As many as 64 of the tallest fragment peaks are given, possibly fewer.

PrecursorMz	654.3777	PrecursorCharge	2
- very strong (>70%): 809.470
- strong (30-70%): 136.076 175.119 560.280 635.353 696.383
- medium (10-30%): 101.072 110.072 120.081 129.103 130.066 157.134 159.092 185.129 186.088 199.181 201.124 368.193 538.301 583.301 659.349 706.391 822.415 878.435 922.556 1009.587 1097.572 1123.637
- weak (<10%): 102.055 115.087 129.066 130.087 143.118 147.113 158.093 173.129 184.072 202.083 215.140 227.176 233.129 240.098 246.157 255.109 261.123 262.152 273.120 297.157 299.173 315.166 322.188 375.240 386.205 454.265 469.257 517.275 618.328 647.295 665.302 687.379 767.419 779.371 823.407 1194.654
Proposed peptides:
* LANSILLNFFR (confidence 99%)
Modified residues: none
Chemical formula: C62H98N16O15
Backbone bonds with an ion: 9 of 10
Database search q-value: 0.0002
From protein: Calponin-homology (CH) domain-containing protein (Tb10.61.1200, Q387Y3)
Location: 1159-1169
Taxon: Trypanosoma brucei
Observed mass: 1306.741 Da
Annotated peaks:
175.119 → y1
322.188 → y2
469.257 → y3
583.301 → y4
696.383 → y5
809.470 → y6
922.556 → y7
1009.587 → y8
1123.637 → y9
185.129 → b2
299.173 → b3
386.205 → b4
158.093 → y1-NH3
368.193 → b4-H2O
157.134 → a2
173.129 → internal SI-CO
184.072 → internal NS-H2O
186.088 → internal AN
199.181 → internal IL-CO
201.124 → internal SI
202.083 → internal NS
227.176 → internal IL
255.109 → internal ANS-H2O
273.120 → internal ANS
297.157 → internal NSI-H2O
315.166 → internal NSI
120.081 → imm. F

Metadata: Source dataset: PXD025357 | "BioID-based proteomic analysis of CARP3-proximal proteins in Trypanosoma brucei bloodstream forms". Sample organism: Trypanosoma brucei. Conditions of this sample: material: cells; time: bloodstream form. Digest: trypsin. Measurements were performed with Q Exactive as the instrument. Multiply charged fragments may be listed at their singly charged m/z, since the data were charge-deconvoluted.